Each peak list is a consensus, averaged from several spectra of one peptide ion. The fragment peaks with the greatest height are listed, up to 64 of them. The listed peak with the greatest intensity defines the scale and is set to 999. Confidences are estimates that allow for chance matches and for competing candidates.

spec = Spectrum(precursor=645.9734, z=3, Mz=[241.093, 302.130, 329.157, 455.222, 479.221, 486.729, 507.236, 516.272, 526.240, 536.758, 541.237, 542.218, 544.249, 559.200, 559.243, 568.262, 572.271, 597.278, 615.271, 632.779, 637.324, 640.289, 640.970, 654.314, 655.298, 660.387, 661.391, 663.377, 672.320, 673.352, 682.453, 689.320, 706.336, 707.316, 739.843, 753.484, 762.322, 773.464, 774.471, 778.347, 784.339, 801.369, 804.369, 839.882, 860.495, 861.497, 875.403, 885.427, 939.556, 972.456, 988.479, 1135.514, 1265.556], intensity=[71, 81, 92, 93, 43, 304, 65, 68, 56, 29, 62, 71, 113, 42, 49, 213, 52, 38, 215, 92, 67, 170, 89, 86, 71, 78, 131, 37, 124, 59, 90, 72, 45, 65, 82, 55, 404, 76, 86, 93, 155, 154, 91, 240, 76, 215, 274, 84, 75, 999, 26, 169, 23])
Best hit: WAAETLEYPIFC(cam)NHGK 99%
PTMs: carbamidomethylation on C12
Monoisotopic mass: 1934.8985 Da
Residues the ladder does not order: W1-A2, F11-C12, N13-K16
Peaks accounted for: 455.22 -> y4 | 762.32 -> y6 | 875.40 -> y7 | 972.46 -> y8 | 486.73 -> y8++ | 1135.51 -> y9 | 568.26 -> y9++ | 632.78 -> y10++ | 689.32 -> y11++ | 739.84 -> y12++ | 804.37 -> y13++ | 839.88 -> y14++ | 329.16 -> b3 | 559.24 -> b5 | 672.32 -> b6 | 801.37 -> b7 | 541.24 -> b5-H2O | 654.31 -> b6-H2O | 640.29 -> p-NH3+++ | 302.13 -> internal-AET | 507.24 -> internal-TLEY | 559.20 -> internal-FC(cam)NH

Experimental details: Derived from Zea mays. Fragmentation method: CID.